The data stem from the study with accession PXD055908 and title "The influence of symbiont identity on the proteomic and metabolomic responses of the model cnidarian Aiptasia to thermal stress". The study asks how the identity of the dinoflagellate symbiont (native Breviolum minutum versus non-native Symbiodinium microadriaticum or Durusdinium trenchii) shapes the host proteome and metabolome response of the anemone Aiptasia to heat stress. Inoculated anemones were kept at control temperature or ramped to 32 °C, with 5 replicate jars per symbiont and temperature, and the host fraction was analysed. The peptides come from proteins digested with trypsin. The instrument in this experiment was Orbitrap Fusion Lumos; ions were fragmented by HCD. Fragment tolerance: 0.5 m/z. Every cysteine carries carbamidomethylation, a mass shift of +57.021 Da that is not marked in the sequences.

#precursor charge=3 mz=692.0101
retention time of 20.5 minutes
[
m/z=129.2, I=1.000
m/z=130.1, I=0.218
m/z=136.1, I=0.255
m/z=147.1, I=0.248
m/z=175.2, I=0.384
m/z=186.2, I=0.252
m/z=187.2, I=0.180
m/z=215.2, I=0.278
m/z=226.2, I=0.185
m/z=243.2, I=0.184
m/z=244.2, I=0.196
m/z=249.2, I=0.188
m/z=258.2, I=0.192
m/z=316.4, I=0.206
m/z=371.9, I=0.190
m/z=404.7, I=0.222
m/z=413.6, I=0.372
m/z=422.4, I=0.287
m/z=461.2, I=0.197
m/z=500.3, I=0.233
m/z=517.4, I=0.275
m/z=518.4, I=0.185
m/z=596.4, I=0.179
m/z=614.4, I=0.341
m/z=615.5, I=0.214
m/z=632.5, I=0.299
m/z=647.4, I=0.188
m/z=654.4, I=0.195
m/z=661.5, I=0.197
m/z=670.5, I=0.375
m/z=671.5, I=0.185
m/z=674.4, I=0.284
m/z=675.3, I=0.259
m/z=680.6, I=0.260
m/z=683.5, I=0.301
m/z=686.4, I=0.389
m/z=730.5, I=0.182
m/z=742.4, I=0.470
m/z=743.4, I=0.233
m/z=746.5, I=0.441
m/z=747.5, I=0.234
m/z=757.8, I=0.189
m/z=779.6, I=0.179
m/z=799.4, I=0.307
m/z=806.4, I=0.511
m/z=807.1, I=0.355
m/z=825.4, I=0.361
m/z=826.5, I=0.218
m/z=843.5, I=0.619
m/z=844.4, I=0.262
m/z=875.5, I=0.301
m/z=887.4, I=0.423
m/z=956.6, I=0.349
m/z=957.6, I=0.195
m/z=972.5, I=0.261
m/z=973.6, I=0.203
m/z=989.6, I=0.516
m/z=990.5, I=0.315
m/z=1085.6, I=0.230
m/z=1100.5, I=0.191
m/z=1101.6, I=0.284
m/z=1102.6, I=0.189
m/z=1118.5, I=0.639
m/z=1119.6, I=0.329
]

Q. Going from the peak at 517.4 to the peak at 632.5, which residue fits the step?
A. Taking the difference yields 115.1, in agreement with aspartate (D), residue mass 115.0.

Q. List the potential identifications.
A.
1) LRDDNQTLENENDTLKR (confidence 99%)

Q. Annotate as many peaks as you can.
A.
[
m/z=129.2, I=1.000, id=none
m/z=130.1, I=0.218, id=none
m/z=136.1, I=0.255, id=none
m/z=147.1, I=0.248, id=none
m/z=175.2, I=0.384, id=y1
m/z=186.2, I=0.252, id=none
m/z=187.2, I=0.180, id=none
m/z=215.2, I=0.278, id=none
m/z=226.2, I=0.185, id=none
m/z=243.2, I=0.184, id=none
m/z=244.2, I=0.196, id=none
m/z=249.2, I=0.188, id=none
m/z=258.2, I=0.192, id=none
m/z=316.4, I=0.206, id=none
m/z=371.9, I=0.190, id=b6^2
m/z=404.7, I=0.222, id=none
m/z=413.6, I=0.372, id=none
m/z=422.4, I=0.287, id=b7^2
m/z=461.2, I=0.197, id=none
m/z=500.3, I=0.233, id=b4
m/z=517.4, I=0.275, id=y4
m/z=518.4, I=0.185, id=none
m/z=596.4, I=0.179, id=b5-H2O or y15-H2O^3
m/z=614.4, I=0.341, id=b5
m/z=615.5, I=0.214, id=none
m/z=632.5, I=0.299, id=y5
m/z=647.4, I=0.188, id=none
m/z=654.4, I=0.195, id=none
m/z=661.5, I=0.197, id=none
m/z=670.5, I=0.375, id=none
m/z=671.5, I=0.185, id=none
m/z=674.4, I=0.284, id=none
m/z=675.3, I=0.259, id=none
m/z=680.6, I=0.260, id=none
m/z=683.5, I=0.301, id=none
m/z=686.4, I=0.389, id=precursor-H2O^3
m/z=730.5, I=0.182, id=none
m/z=742.4, I=0.470, id=b6
m/z=743.4, I=0.233, id=b6 isotope
m/z=746.5, I=0.441, id=y6
m/z=747.5, I=0.234, id=y6 isotope
m/z=757.8, I=0.189, id=none
m/z=779.6, I=0.179, id=b13^2
m/z=799.4, I=0.307, id=none
m/z=806.4, I=0.511, id=none
m/z=807.1, I=0.355, id=none
m/z=825.4, I=0.361, id=b7-H2O
m/z=826.5, I=0.218, id=b7-H2O isotope
m/z=843.5, I=0.619, id=b7
m/z=844.4, I=0.262, id=b7 isotope
m/z=875.5, I=0.301, id=y7
m/z=887.4, I=0.423, id=none
m/z=956.6, I=0.349, id=b8
m/z=957.6, I=0.195, id=b8 isotope
m/z=972.5, I=0.261, id=none
m/z=973.6, I=0.203, id=none
m/z=989.6, I=0.516, id=y8
m/z=990.5, I=0.315, id=y8 isotope
m/z=1085.6, I=0.230, id=b9
m/z=1100.5, I=0.191, id=none
m/z=1101.6, I=0.284, id=y9-NH3
m/z=1102.6, I=0.189, id=y9-NH3 isotope
m/z=1118.5, I=0.639, id=y9
m/z=1119.6, I=0.329, id=y9 isotope
]

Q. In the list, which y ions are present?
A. y1, y4, y5, y6, y7, y8 and y9.

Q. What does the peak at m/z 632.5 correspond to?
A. The peak at m/z 632.5 comes from y5, that is, the last 5 residues (DTLKR), charge 1+.

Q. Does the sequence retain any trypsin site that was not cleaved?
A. No cut occurred after R2 and K16, so the count is 2.

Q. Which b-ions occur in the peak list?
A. b4, b5, b6, b7, b8, b9 and b13.